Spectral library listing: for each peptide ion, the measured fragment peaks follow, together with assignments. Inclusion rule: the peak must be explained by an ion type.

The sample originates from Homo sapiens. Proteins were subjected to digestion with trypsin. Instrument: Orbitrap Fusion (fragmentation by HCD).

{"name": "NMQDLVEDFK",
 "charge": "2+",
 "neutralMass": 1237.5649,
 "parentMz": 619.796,
 "mz_values": [120.082, 129.103, 130.087, 147.114, 218.098, 246.093, 294.184, 344.148, 357.180, 374.153, 409.214, 488.251, 538.257, 637.325, 750.412, 865.442, 975.486, 976.479, 993.502],
 "intensity_values": [1000, 528, 292, 411, 956, 363, 892, 128, 145, 157, 278, 158, 429, 528, 303, 779, 143, 521, 561],
 "annotation": ["imm(F)", "y1-H2O", "y1-NH3", "y1", "a2", "b2", "y2", "internal VED", "internal QDL", "b3", "y3", "y8-H2O++", "y4", "y5", "y6", "y7", "y8-H2O", "y8-NH3", "y8"]}
Conf.: 99%